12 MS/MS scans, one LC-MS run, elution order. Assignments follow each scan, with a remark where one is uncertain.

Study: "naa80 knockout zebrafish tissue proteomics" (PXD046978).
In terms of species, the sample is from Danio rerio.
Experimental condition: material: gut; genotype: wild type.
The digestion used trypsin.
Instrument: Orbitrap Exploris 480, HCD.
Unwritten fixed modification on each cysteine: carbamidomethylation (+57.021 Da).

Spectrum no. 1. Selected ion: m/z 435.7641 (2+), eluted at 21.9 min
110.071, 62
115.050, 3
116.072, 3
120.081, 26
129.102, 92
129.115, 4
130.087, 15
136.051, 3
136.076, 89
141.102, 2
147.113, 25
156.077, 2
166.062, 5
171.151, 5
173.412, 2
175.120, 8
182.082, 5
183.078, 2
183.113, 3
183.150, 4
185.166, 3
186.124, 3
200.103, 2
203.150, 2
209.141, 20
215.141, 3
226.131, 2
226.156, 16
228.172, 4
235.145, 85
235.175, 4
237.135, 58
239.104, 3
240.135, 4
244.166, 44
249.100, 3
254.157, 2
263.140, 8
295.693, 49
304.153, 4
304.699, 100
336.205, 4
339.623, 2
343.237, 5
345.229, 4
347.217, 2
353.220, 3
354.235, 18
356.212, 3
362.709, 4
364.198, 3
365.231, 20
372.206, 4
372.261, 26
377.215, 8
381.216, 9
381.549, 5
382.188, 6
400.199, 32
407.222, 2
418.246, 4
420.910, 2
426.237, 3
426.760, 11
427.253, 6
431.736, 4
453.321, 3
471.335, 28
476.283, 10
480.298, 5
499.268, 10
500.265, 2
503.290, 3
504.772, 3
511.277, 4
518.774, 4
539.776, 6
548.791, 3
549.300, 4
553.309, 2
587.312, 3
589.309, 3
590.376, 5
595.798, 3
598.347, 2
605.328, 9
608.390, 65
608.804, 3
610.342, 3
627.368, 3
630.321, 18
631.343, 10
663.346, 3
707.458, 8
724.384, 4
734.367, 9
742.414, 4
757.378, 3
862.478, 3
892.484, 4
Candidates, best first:
- YVHVKPK [high]
Modified residues: none | Molecular formula: C42H67N11O9 | Peptide ends: one end was not made by the enzyme
Peaks accounted for: 304.699 is y5^2+, 129.102 is y1-18, 136.076 is imm. Y, 235.145 is a2, 608.390 is y5, 110.071 is imm. H, 237.135 is int. VH, 244.166 is y2, 400.199 is b3, 471.335 is y4, 372.261 is y3, 147.113 is y1, 365.231 is int. HVK, 209.141 is int. VH-28, 354.235 is y6^2+, 226.156 is y2-18, 130.087 is y1-17, 426.760 is precursor-18^2+, 499.268 is b4, 707.458 is y6, 263.140 is b2, 382.188 is b3-18, 427.253 is precursor-17^2+, 228.172 is int. VK, 362.709 is b6^2+, 336.205 is int. VHV, 372.206 is a3, 453.321 is y4-18, 627.368 is b5, 610.342 is b5-17

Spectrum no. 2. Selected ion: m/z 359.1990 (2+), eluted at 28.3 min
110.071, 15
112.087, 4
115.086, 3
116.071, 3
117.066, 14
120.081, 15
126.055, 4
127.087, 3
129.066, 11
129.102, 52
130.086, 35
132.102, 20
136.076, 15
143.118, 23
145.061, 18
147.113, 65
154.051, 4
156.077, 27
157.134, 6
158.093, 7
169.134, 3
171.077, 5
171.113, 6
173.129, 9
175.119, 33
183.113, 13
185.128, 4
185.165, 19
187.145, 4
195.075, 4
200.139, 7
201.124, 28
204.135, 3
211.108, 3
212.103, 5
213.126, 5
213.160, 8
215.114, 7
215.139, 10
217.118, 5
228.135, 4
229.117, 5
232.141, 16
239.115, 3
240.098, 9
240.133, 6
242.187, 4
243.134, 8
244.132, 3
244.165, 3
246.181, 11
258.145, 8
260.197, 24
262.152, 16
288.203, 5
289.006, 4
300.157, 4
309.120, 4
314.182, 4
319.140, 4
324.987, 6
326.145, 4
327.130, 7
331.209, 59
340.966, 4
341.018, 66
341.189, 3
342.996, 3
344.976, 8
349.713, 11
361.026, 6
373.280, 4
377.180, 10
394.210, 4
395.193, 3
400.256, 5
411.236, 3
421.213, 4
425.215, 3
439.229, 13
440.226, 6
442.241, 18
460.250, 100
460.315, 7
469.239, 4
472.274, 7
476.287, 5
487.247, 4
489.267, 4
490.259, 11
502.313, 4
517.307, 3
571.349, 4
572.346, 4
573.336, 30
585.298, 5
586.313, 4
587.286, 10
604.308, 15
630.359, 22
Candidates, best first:
- SGLEVGR [high]
Modified residues: none | Molecular formula: C29H52N10O11 | Peptide ends: one end was not made by the enzyme
Peaks accounted for: 460.250 is y4, 331.209 is y3, 175.119 is y1, 573.336 is y5, 630.359 is y6, 442.241 is y4-18, 145.061 is b2, 232.141 is y2, 117.066 is a2, 258.145 is b3, 215.114 is y2-17, 158.093 is y1-17, 240.133 is b3-18, 300.157 is int. GLE, 112.087 is imm. R-17, 314.182 is y3-17

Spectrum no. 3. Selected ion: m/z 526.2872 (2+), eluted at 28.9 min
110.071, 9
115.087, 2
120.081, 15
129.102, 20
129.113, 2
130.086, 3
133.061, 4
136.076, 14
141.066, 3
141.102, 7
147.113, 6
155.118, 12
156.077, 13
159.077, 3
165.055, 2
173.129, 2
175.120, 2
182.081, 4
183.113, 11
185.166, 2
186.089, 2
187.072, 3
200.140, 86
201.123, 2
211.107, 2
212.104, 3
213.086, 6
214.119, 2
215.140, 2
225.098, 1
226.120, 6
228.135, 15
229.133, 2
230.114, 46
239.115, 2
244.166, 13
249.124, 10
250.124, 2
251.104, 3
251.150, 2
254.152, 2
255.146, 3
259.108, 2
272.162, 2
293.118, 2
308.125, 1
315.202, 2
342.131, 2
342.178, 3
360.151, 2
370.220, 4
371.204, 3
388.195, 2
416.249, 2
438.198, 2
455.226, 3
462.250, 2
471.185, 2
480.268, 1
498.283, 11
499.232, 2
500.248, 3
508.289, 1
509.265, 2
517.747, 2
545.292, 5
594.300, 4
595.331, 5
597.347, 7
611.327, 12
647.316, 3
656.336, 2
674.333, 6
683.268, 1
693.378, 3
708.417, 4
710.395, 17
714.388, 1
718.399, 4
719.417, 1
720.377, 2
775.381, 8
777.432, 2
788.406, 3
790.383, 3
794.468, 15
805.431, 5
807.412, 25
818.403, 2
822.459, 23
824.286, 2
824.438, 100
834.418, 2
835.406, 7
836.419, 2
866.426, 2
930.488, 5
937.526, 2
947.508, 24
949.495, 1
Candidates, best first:
- NINVRPQPN [high]
Modified residues: none | Molecular formula: C44H74N16O14 | Peptide ends: one end was not made by the enzyme
Peaks accounted for: 824.438 is y7, 200.140 is a2, 230.114 is y2, 807.412 is y7-17, 822.459 is b7, 710.395 is y6, 794.468 is a7, 228.135 is b2, 611.327 is y5, 597.347 is b5, 226.120 is int. PQ, 213.086 is y2-17, 805.431 is b7-17, 133.061 is y1, 370.220 is int. NVR, 594.300 is y5-17, 342.178 is b3, 455.226 is y4, 212.104 is y2-18, 214.119 is int. NV, 937.526 is y8, 438.198 is y4-17, 129.113 is imm. R, 211.107 is b2-17

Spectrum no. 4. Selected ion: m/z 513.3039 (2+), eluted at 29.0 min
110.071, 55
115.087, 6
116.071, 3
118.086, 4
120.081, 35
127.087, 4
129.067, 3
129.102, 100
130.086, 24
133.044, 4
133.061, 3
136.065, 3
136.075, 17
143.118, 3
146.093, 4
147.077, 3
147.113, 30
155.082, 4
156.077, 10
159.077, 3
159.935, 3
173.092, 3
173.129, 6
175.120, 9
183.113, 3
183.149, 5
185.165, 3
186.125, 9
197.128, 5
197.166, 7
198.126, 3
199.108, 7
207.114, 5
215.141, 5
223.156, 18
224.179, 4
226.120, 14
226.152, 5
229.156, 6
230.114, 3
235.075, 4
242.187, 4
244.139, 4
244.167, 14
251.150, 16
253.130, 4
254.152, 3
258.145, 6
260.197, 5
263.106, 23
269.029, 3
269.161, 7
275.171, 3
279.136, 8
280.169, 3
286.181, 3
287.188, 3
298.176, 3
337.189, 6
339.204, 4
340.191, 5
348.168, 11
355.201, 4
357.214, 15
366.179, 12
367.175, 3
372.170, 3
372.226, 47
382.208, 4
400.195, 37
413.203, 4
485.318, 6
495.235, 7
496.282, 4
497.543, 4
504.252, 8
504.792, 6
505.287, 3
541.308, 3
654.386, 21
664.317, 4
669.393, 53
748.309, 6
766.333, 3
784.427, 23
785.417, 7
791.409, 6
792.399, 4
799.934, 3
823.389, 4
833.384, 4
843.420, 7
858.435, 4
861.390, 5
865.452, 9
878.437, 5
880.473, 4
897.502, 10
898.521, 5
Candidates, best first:
- KLDPSLPQK [high]
Modified residues: none | Molecular formula: C46H80N12O14 | Peptide ends: one end was not made by the enzyme
Peaks accounted for: 129.102 is y1-18, 669.393 is y6, 372.226 is y3, 147.113 is y1, 130.086 is y1-17, 784.427 is y7, 654.386 is b6, 357.214 is b3, 897.502 is y8, 504.792 is precursor-17^2+, 485.318 is y4, 258.145 is y2-17, 340.191 is b3-17, 242.187 is b2, 224.179 is b2-18, 339.204 is b3-18, 355.201 is y3-17, 880.473 is y8-17, 413.203 is int. LDPS, 541.308 is b5, 280.169 is int. PSL-18, 298.176 is int. PSL, 275.171 is y2

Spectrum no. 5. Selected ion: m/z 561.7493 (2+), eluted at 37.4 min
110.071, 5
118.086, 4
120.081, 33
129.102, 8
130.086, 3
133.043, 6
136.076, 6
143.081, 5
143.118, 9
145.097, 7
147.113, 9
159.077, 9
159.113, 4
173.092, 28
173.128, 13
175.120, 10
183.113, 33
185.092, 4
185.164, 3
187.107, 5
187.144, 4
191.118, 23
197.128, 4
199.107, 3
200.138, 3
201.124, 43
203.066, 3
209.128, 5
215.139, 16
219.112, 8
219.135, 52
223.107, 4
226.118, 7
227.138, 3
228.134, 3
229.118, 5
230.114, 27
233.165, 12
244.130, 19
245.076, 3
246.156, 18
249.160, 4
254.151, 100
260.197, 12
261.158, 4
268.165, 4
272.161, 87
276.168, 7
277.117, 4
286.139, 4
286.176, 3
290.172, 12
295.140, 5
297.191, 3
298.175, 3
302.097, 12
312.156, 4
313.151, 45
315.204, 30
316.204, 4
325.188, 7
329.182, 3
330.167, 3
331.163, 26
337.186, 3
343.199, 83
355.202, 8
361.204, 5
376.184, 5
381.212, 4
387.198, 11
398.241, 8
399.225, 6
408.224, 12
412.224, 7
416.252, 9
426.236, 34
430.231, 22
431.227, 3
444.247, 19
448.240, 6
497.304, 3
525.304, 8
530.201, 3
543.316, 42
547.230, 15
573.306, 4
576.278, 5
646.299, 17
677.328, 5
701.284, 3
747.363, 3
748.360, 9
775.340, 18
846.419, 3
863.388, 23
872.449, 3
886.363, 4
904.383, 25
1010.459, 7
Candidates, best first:
- AFEEVCPDR [fairly high]
Modified residues: only the fixed ones | Molecular formula: C47H71N13O17S | Peptide ends: one end was not made by the enzyme
Peaks accounted for: 120.081 is imm. F, 904.383 is y7, 191.118 is a2, 775.340 is y6, 646.299 is y5, 547.230 is y4, 387.198 is y3, 175.120 is y1, 219.112 is b2, 133.043 is imm. C(cam), 886.363 is y7-18, 530.201 is y4-17

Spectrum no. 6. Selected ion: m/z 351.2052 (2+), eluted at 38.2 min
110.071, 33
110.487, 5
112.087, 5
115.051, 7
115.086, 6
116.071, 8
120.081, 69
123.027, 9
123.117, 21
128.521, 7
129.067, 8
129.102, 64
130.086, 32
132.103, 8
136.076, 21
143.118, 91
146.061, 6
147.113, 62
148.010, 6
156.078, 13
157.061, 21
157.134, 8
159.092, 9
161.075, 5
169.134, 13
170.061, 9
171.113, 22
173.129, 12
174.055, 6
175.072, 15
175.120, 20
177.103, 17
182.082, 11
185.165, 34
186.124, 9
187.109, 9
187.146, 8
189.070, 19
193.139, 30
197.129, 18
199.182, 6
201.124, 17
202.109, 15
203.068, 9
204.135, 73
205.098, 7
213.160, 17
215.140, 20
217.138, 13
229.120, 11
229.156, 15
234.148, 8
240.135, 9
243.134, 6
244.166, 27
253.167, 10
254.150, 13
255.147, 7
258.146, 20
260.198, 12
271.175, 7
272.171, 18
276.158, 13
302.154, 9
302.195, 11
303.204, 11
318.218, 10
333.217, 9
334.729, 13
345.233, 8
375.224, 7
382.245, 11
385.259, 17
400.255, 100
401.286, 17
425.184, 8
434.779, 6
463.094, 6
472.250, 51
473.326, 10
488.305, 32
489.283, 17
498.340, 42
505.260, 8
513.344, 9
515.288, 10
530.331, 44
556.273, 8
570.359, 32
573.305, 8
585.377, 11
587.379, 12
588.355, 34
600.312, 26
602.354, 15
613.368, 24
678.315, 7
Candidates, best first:
- MGIPVGK [high]
Modified residues: none | Molecular formula: C31H56N8O8S | Peptide ends: one end was not made by the enzyme
Peaks accounted for: 400.255 is y4, 204.135 is y2, 129.102 is y1-18, 147.113 is y1, 130.086 is y1-17, 570.359 is y6, 189.070 is b2, 254.150 is int. PVG, 382.245 is y4-18, 303.204 is y3, 187.109 is y2-17, 302.154 is b3, 186.124 is y2-18, 513.344 is y5, 161.075 is a2

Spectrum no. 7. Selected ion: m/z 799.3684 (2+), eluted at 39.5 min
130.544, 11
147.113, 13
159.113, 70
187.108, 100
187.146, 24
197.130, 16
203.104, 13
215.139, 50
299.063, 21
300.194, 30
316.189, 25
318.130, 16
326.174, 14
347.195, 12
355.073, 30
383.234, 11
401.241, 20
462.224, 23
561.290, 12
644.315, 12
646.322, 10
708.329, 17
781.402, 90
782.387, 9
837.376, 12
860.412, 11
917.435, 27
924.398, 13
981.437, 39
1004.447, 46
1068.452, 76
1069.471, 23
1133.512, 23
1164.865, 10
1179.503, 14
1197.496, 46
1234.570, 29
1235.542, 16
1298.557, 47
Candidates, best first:
- SVLTESGSEM[Oxidation]VDAEK [high]
Modified residues: oxidation on M10 | Molecular formula: C64H108N16O29S | Peptide ends: one end was not made by the enzyme
Peaks accounted for: 187.108 is b2, 1068.452 is y10, 159.113 is a2, 215.139 is int. LT, 1298.557 is y12, 1197.496 is y11, 981.437 is y9, 300.194 is b3, 187.146 is int. LT-28, 462.224 is y4, 401.241 is b4, 708.329 is y6, 318.130 is int. TES, 197.130 is int. LT-18, 1179.503 is y11-18, 147.113 is y1, 924.398 is y8, 837.376 is y7, 561.290 is y5, 347.195 is y3, 383.234 is b4-18

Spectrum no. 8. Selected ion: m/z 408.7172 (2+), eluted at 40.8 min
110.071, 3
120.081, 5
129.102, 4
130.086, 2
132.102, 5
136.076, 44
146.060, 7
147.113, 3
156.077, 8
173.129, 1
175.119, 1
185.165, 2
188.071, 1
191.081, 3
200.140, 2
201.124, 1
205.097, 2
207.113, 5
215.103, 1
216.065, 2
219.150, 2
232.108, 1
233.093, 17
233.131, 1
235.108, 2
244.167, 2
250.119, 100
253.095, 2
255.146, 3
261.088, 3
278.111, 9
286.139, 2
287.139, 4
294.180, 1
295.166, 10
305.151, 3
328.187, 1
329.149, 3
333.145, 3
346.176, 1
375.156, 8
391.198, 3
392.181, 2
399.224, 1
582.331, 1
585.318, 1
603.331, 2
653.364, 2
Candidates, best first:
- YADVIVH [very low]
Peaks accounted for: 136.076 is imm. Y, 156.077 is y1, 207.113 is a2, 110.071 is imm. H, 255.146 is y2, 235.108 is b2, 653.364 is y6, 286.139 is int. ADV, 328.187 is int. DVI, 399.224 is int. ADVI, 582.331 is y5

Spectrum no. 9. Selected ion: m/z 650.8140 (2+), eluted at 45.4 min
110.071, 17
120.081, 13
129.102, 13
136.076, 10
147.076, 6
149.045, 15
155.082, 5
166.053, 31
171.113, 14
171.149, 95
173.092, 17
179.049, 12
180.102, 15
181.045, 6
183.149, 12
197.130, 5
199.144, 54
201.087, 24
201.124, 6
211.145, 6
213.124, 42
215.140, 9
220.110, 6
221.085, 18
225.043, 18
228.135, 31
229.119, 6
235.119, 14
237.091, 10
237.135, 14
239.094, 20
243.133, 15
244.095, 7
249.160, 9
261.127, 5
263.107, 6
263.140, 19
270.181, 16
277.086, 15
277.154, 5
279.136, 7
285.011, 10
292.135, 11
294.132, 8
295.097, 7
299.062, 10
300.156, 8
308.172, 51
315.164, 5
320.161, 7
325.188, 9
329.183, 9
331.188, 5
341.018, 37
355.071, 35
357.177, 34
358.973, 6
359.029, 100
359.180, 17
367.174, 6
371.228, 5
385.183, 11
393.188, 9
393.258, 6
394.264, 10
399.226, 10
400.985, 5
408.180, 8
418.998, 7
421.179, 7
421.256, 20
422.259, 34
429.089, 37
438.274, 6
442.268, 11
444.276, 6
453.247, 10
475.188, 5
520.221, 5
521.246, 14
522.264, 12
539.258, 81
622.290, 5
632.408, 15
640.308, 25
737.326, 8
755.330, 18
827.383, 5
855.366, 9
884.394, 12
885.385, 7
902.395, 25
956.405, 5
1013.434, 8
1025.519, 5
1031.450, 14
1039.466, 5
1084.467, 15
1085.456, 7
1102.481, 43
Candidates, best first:
- VVAEFDTPGHTQ [high]
Modified residues: none | Molecular formula: C57H85N15O20 | Peptide ends: one end was not made by the enzyme
Peaks accounted for: 171.149 is a2, 539.258 is y5, 199.144 is b2, 1102.481 is y10, 640.308 is y6, 902.395 is y8, 755.330 is y7, 110.071 is imm. H, 270.181 is b3, 1084.467 is y10-18, 1031.450 is y9, 521.246 is y5-18, 120.081 is imm. F, 884.394 is y8-18, 385.183 is y3, 399.226 is b4, 393.188 is int. TPGH, 737.326 is y7-18, 300.156 is int. VAE, 1013.434 is y9-18, 1085.456 is y10-17, 885.385 is y8-17, 367.174 is y3-18, 147.076 is y1, 622.290 is y6-18, 371.228 is a4

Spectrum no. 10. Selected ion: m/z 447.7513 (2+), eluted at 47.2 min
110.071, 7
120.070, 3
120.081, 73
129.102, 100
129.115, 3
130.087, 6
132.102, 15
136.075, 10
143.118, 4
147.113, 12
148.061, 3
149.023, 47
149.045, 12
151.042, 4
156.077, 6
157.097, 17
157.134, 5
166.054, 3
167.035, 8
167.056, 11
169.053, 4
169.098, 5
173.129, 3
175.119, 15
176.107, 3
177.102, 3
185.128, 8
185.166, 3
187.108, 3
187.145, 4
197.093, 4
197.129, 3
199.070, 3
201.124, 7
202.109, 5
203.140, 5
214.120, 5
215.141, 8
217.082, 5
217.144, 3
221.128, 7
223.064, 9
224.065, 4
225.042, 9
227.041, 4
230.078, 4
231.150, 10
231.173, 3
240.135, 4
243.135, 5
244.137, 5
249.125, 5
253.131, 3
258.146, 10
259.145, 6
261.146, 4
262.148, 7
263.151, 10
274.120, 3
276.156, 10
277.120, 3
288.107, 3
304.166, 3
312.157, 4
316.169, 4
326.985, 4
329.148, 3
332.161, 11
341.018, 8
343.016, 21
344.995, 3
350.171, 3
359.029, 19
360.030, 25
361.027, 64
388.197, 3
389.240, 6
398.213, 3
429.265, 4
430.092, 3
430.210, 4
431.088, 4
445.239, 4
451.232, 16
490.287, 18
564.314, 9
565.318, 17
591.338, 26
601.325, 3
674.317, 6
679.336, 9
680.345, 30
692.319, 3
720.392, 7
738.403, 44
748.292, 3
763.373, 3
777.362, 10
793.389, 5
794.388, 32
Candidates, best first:
- GVFTTIEK [high]
Modified residues: none | Molecular formula: C41H67N9O13 | Peptide ends: one end was not made by the enzyme
Peaks accounted for: 129.102 is a2, 120.081 is imm. F, 738.403 is y6, 591.338 is y5, 490.287 is y4, 157.097 is b2, 147.113 is y1, 332.161 is int. FTT-18, 276.156 is y2, 258.146 is y2-18, 720.392 is y6-18, 130.087 is y1-17, 389.240 is y3, 304.166 is b3, 350.171 is int. FTT

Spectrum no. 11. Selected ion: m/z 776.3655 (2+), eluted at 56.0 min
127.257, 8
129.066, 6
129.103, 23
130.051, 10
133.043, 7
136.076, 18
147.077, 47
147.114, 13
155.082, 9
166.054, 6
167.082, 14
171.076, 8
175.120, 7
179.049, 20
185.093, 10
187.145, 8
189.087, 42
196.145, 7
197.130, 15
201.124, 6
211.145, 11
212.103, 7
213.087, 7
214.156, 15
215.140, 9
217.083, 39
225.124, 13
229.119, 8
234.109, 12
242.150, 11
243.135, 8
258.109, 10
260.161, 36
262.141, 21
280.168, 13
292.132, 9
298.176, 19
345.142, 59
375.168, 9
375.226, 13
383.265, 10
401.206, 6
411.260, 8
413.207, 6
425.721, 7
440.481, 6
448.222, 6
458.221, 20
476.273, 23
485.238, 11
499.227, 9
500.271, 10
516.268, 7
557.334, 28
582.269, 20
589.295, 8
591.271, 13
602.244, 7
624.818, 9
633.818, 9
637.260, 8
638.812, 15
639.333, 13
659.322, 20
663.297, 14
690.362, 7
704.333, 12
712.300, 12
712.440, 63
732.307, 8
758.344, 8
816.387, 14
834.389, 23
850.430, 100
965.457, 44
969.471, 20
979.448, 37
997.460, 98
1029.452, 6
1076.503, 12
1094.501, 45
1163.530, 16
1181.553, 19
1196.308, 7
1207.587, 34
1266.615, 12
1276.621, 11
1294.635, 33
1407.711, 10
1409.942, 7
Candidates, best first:
- SEQLEDPNYTLDK [high]
Modified residues: none | Molecular formula: C66H102N16O27 | Peptide ends: one end was not made by the enzyme
Peaks accounted for: 850.430 is y7, 345.142 is b3, 1094.501 is y9, 965.457 is y8, 189.087 is a2, 217.083 is b2, 1207.587 is y10, 476.273 is y4, 129.103 is y1-18, 262.141 is y2, 659.322 is y11-18^2+, 458.221 is b4, 136.076 is imm. Y, 375.226 is y3, 147.114 is y1, 639.333 is y5, 1076.503 is y9-18, 375.168 is int. PNY, 589.295 is int. PNYTL, 425.721 is y7^2+

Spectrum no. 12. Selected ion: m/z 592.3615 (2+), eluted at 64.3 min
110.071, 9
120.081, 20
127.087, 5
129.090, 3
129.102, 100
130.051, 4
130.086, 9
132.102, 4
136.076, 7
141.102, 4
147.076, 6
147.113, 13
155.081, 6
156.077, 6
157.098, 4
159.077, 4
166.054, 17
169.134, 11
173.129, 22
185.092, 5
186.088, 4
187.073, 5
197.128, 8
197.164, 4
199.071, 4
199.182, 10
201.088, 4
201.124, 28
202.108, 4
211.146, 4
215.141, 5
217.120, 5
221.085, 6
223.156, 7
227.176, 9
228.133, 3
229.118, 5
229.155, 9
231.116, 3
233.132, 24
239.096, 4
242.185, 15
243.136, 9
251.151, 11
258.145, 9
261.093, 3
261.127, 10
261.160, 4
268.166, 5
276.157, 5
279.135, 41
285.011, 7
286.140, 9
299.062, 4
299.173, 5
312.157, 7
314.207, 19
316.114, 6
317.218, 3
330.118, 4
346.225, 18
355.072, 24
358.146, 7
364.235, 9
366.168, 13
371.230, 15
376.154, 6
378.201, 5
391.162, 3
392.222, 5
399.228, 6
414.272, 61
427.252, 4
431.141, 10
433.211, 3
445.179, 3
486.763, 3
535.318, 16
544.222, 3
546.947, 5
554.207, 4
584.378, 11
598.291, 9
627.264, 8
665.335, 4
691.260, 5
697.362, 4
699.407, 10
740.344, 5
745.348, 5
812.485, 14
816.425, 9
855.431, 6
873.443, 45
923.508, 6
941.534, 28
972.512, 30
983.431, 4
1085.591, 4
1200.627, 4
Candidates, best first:
- LKELDGIPGIK via the M+1 peak [high]
Modified residues: none | Molecular formula: C54H95N13O16
Peaks accounted for: 129.102 is y1-18, 414.272 is y4, 941.534 is y9, 535.318 is y10^2+, 242.185 is b2, 371.230 is b3, 812.485 is y8, 147.113 is y1, 584.378 is y6, 699.407 is y7, 130.086 is y1-17, 923.508 is b9, 317.218 is y3